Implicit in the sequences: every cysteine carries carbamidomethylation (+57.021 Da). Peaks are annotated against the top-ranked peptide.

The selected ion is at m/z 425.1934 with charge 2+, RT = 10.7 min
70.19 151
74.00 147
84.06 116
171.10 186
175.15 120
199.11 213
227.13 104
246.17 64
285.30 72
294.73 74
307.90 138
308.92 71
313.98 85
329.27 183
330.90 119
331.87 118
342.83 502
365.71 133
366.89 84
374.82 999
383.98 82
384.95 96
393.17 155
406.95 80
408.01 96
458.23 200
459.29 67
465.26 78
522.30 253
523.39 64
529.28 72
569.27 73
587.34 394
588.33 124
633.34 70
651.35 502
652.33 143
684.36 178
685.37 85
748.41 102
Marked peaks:
175.15 → y_1 +R
246.17 → y_2 +A
393.17 → y_3 +M[Oxidation]
522.30 → y_4 +E
651.35 → y_5 +E
748.41 → y_6 +P
374.82 → y_6(2+)
199.11 → b_2 +TP
633.34 → y_5-18
74.00 → a_1
171.10 → a_2
70.19 → imm. P
523.39 → y_4 isotope
652.33 → y_5 isotope
Likeliest peptide: TPEEM[Oxidation]AR, near certain
Mods: oxidation on M5
Molecular formula: C33H56N10O14S
Calculated mass: 848.3698 Da
Precursor error: +2.9 ppm
Explained intensity: 48%
Protein match: Transmembrane protein (TGME49_229920, A0A125YS26)
Protein positions: 224-230
Neutral mass: 848.372 Da
Residues whose order the peaks leave open: none

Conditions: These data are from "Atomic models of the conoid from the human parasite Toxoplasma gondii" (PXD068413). The specimen is from Toxoplasma gondii. The peptides result from digestion with trypsin. The instrument was Orbitrap Eclipse. Fragments were measured at unit resolution, so match them within 0.5 m/z.